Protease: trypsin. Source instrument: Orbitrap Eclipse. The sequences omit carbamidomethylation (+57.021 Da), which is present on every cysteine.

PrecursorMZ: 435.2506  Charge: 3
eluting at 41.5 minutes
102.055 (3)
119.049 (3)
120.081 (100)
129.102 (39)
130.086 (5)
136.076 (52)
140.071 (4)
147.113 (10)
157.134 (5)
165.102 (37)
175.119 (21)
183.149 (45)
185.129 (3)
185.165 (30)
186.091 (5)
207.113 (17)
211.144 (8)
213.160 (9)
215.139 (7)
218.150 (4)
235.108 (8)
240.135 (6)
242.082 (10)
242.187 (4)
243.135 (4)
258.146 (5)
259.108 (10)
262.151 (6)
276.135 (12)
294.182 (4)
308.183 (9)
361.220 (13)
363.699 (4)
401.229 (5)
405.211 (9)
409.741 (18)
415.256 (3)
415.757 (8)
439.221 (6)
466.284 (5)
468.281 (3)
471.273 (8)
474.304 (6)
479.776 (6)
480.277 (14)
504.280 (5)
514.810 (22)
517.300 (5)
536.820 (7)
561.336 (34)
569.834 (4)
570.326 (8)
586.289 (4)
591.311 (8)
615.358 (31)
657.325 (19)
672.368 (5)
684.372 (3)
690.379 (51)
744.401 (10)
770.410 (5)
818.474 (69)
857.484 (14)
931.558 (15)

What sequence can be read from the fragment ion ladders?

In neutral form, the 3+ precursor at m/z 435.2506 has a mass of 1302.730 Da.

y ladder, starting at 19.018 for water plus a proton, read from the C-terminus:
y1 175.119: +156.101 = R
y2 262.151: +87.032 = S
y3 361.220: +99.069 = V
y4 474.304: +113.084 = L/I
y5 561.336: +87.032 = S
y6 690.379: +129.043 = E
y7 818.474: +128.095 = K
y8 931.558: +113.084 = L/I
Going from the last y ion to the whole peptide (MH+): 372.18 = a stretch of undetermined residues

The steps fix [372.18]LKESLVSR, where a mass stands for residues that they leave open. Each L may be isoleucine.

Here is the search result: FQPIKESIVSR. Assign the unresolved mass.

FQP accounts for the 372.18 gap (calc. 372.180).
Its calculated mass is 1302.730 Da, and the precursor gives 1302.730.

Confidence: 99%
Peak assignments:
175.12  y1 +R
262.15  y2 +S
361.22  y3 +V
474.30  y4 +I
561.34  y5 +S
690.38  y6 +E
818.47  y7 +K
409.74  y7^2
931.56  y8 +I
466.28  y8^2
514.81  y9^2 +P
276.14  b2 +FQ
672.37  y6-18
401.23  y7-17^2
569.83  y10-18^2
570.33  y10-17^2
259.11  b2-17
363.70  b6-17^2
183.15  internal PI-28
185.17  internal IV-28
211.14  internal PI
213.16  internal IV
240.14  internal KE-18
242.19  internal IK
258.15  internal KE
468.28  internal PIKE
102.06  imm. E
120.08  imm. F